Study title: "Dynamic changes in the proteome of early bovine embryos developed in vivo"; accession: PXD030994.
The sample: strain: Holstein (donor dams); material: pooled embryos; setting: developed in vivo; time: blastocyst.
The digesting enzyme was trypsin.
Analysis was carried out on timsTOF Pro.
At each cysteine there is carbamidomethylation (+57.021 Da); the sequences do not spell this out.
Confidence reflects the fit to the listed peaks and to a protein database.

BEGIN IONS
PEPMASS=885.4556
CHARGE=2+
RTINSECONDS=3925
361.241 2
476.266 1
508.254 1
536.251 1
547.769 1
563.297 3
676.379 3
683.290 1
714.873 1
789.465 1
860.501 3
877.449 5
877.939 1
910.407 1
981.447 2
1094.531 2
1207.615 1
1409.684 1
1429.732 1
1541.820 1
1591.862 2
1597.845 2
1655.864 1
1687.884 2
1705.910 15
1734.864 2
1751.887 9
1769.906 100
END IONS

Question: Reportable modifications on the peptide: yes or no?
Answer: Yes, as follows: oxidation on M7.

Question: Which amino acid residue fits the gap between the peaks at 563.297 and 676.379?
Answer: The residue mass of leucine or isoleucine (L/I) is 113.084, which matches the gap of 113.082.

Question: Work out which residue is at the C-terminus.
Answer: Lysine, K.

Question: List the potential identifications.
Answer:
#1 NGGLGHM(ox)NIALLSDLTK	0.99

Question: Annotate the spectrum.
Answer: {"361.241": "y3+", "476.266": "y4+", "508.254": "a6+", "536.251": "b6+", "547.769": "b11++", "563.297": "y5+", "676.379": "y6+", "683.290": "b7+", "714.873": "y13++", "789.465": "y7+", "860.501": "y8+", "910.407": "b9+", "981.447": "b10+", "1094.531": "b11+", "1207.615": "b12+", "1541.820": "y14+", "1591.862": "y16-CH4SO+", "1655.864": "y16+", "1769.906": "parent+"}

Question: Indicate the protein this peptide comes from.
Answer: Thioredoxin-dependent peroxide reductase, mitochondrial (PRDX3, P35705), residues 151 to 167.

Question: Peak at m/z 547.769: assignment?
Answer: The m/z 547.769 peak is b11++, meaning the first 11 residues (NGGLGHMNIAL), charge 2+.